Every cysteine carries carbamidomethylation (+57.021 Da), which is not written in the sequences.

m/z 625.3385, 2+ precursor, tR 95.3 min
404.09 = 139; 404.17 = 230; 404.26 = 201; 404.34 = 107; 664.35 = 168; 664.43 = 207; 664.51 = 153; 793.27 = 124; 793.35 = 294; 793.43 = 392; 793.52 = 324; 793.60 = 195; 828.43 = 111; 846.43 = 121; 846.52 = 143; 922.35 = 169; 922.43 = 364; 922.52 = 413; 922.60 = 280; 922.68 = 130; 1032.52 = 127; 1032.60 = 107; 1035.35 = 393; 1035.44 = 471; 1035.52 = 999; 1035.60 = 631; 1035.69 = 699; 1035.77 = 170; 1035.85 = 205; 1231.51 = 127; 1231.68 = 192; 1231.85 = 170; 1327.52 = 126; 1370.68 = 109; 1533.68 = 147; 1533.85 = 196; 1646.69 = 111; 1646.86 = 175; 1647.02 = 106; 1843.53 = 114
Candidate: LTLEEFLGEAK
Assignment confidence: confident
Modified residues: none
Chemical formula: C57H92N12O19
Theoretical neutral mass: 1248.6602 Da
Explained intensity: 27%
Bonds covered: 6 of 10
Protein: Export membrane family protein (TS59_0520, A0AAE2EIW3)
Neutral mass: 1248.662 Da
What each peak is: 404.17 y4, 664.43 y6, 793.43 y7, 922.52 y8, 1035.52 y9, 846.52 b7, 1032.52 b9, 828.43 b7-H2O

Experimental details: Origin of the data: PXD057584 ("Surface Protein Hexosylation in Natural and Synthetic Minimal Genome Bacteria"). Species in the dataset: Mycoplasmoides genitalium G37 and Mycoplasma mycoides subsp. capri str. GM12. Sample details: strain: JCVI-Syn3A; material: membrane-enriched cell fraction; genotype: synthetic minimal genome; medium: SP4 medium with 3 mg/mL maltose; time: stationary phase; extract: trypsin/Lys-C digest, C18 cleanup. enzyme=trypsin. Measurements were performed with LTQ Orbitrap Velos Pro as the instrument. Expect fragment mass errors of up to 0.5 m/z.